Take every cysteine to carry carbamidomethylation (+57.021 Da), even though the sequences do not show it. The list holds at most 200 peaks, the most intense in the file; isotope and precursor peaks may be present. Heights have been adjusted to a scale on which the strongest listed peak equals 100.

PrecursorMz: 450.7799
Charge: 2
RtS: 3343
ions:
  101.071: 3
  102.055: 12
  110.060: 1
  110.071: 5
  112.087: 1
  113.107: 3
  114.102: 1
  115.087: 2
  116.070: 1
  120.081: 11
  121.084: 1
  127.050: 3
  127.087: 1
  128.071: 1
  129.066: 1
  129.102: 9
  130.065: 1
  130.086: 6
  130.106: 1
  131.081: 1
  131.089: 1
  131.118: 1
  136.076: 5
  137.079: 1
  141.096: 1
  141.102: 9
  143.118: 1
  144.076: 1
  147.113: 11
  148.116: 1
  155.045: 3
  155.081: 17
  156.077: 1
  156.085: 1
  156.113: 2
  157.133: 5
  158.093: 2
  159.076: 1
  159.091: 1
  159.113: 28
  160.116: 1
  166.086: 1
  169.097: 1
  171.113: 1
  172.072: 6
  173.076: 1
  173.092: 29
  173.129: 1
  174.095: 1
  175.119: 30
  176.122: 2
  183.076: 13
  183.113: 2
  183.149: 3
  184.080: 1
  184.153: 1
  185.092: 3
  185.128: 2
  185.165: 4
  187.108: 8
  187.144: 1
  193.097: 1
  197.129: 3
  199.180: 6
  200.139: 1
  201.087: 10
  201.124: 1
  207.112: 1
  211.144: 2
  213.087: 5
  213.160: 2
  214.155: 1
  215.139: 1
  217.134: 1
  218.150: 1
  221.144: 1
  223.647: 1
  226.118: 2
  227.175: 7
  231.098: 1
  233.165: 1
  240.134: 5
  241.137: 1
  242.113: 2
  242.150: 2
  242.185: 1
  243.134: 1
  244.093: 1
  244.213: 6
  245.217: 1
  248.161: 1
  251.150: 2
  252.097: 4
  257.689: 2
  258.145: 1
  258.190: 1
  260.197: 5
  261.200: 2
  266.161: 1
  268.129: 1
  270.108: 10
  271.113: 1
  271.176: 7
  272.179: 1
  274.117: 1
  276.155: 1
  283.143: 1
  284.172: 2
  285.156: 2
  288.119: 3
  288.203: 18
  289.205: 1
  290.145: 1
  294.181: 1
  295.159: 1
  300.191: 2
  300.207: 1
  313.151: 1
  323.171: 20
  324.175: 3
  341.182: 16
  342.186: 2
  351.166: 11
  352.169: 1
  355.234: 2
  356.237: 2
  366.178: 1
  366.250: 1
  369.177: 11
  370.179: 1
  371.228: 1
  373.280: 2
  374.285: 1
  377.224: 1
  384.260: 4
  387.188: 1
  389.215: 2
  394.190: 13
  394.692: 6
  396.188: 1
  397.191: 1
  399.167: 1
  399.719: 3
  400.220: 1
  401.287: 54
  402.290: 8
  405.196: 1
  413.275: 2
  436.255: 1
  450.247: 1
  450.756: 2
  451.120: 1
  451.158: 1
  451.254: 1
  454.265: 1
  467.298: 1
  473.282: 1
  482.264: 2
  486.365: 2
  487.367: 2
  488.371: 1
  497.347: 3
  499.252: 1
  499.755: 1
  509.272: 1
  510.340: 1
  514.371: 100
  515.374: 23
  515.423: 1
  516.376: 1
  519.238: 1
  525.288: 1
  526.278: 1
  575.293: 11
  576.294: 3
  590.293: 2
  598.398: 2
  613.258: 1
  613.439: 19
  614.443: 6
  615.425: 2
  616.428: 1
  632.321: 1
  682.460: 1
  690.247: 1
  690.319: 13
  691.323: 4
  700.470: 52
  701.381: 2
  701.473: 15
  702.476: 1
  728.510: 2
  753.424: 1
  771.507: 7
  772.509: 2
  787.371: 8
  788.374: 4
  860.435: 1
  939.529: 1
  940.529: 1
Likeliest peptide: EASVILLR 99%
Precursor mass error: +1.4 ppm | Share of listed intensity explained: 59% | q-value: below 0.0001 | Organism: Entamoeba histolytica | Neutral mass: 899.545 Da
Ions assigned: [(175.12, "y1"), (288.20, "y2"), (401.29, "y3"), (514.37, "y4"), (257.69, "y4++"), (613.44, "y5"), (700.47, "y6"), (771.51, "y7"), (201.09, "b2"), (288.12, "b3"), (387.19, "b4"), (158.09, "y1-NH3"), (271.18, "y2-NH3"), (384.26, "y3-NH3"), (497.35, "y4-NH3"), (682.46, "y6-H2O"), (183.08, "b2-H2O"), (270.11, "b3-H2O"), (369.18, "b4-H2O"), (482.26, "b5-H2O"), (102.06, "a1"), (173.09, "a2"), (131.08, "internal AS-CO"), (159.08, "internal AS"), (159.11, "internal SV-CO"), (169.10, "internal SV-H2O"), (185.17, "internal VI-CO"), (187.11, "internal SV"), (199.18, "internal IL-CO"), (213.16, "internal VI"), (227.18, "internal IL"), (240.13, "internal ASV-H2O"), (258.15, "internal ASV"), (300.19, "internal SVI"), (371.23, "internal ASVI"), (413.28, "internal SVIL"), (112.09, "imm(R-NH3)"), (160.12, "internal SV-CO M+1"), (174.10, "a2 M+1"), (176.12, "y1 M+1"), (184.08, "b2-H2O M+1"), (241.14, "internal ASV-H2O M+1"), (258.19, "y4++ M+1"), (271.11, "b3-H2O M+1"), (272.18, "y2-NH3 M+1"), (289.21, "y2 M+1"), (370.18, "b4-H2O M+1"), (402.29, "y3 M+1"), (515.37, "y4 M+1"), (516.38, "y4 M+2"), (614.44, "y5 M+1"), (701.47, "y6 M+1"), (702.48, "y6 M+2"), (772.51, "y7 M+1")]

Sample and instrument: The sample was prepared from Entamoeba histolytica HM-1:IMSS. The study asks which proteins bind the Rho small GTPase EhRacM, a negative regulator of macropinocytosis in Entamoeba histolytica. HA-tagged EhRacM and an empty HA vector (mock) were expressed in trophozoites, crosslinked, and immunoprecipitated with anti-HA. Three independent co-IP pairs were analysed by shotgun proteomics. The sample: strain: HM-1:IMSS; material: trophozoites; genotype: HA-EhRacM overexpression; treatment: DSP crosslinking; medium: BIS medium; extract: anti-HA co-immunoprecipitation eluate. The protease here was trypsin. The instrument was Orbitrap Fusion Lumos.